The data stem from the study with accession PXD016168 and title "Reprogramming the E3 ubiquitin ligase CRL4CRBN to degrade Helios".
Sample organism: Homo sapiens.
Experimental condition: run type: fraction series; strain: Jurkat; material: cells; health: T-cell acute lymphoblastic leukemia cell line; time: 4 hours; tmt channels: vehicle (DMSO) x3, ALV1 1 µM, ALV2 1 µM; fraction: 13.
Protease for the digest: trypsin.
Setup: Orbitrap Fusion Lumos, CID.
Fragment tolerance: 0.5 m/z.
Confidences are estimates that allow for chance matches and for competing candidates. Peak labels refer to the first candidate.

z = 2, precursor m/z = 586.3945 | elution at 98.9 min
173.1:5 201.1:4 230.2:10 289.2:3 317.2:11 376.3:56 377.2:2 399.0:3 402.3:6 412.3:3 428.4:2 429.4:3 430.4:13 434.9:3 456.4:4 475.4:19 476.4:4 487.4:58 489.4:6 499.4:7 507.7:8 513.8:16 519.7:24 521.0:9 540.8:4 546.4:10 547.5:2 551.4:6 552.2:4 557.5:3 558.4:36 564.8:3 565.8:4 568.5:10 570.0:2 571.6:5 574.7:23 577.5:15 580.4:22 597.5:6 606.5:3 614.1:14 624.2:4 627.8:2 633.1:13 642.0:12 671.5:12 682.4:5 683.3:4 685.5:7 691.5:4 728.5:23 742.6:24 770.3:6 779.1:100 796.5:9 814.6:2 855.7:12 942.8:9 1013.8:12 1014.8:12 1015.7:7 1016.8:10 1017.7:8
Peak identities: 289.2 is a_1, 317.2 is b_1, 376.3 is y_1, 377.2 is y_1 13C, 402.3 is a_2, 412.3 is b_2-H2O, 428.4 is y_6(2+), 430.4 is b_2, 487.4 is b_3, 489.4 is y_2, 558.4 is a_4, 568.5 is y_3-H2O or b_4-H2O, 577.5 is prec-H2O(2+), 685.5 is y_4, 742.6 is y_5, 796.5 is b_6, 855.7 is y_6
Proposed sequence: [TMT6plex]-SIGVPIK[TMT6plex]
Confidence: 0.95
Could also be: none
Modified residues: a TMT 6/10/11-plex tag on the N-terminus and a TMT 6/10/11-plex tag on K7; Intensity explained: 37%; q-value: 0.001; From protein: Small nuclear ribonucleoprotein Sm D3 (SNRPD3, P62318); Taxon: Homo sapiens; Observed mass: 1170.774 Da; Order not fixed by the main ion series: V4-P5